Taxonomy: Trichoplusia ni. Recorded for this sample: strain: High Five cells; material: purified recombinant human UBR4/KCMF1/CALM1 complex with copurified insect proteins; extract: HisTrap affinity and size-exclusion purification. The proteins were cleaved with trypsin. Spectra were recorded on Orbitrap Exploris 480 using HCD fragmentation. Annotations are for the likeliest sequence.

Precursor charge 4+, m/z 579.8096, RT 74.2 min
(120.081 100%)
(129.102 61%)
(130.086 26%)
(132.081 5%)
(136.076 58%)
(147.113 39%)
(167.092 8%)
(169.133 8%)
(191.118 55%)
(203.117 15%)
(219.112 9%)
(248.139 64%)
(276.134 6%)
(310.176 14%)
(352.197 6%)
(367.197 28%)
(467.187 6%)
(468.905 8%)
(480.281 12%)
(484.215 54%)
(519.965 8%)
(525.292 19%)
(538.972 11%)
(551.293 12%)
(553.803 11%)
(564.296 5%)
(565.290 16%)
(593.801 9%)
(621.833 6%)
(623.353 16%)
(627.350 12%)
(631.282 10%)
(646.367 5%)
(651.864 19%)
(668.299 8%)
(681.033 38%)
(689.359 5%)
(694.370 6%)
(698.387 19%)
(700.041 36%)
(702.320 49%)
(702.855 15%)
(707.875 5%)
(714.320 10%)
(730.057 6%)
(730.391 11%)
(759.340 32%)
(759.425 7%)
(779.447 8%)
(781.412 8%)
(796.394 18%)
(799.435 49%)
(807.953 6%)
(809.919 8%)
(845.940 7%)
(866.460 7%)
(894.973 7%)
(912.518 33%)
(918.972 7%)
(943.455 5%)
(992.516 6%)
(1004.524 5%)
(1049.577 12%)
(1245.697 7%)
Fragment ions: 120.08 F immonium, 129.10 y(1)-H2O+, 136.08 Y immonium, 191.12 a(2)+, 484.22 int. PRDD, 702.32 b(6)+, 799.44 y(7)+, 147.11 y(1)+, 700.04 y(18)+++, 912.52 y(8)+, 367.20 y(3)+, 130.09 y(1)-NH3+, 525.29 y(9)++, 698.39 y(6)+, 623.35 y(11)++, 702.86 b(12)++, 310.18 y(2)+, 627.35 y(5)+, 480.28 y(4)+, 1049.58 y(9)+, 538.97 y(14)+++, 219.11 b(2)+, 809.92 b(14)++, 468.91 b(12)+++, 668.30 int. PRDDPS, 1245.70 y(11)+, 759.43 y(13)++, 918.97 b(16)++, 992.52 y(17)-NH3++, 352.20 int. HLT, 807.95 y(14)++
Potential peptides:
#1 AFPRDDPSK[Carbamidomethyl]PVHLTAFIGYK, 35%
#2 [Carbamidomethyl]-AFPRDDPSKPVHLTAFIGYK, 35%
The doubt is over which residue is modified.
Observed mass: 2315.209 Da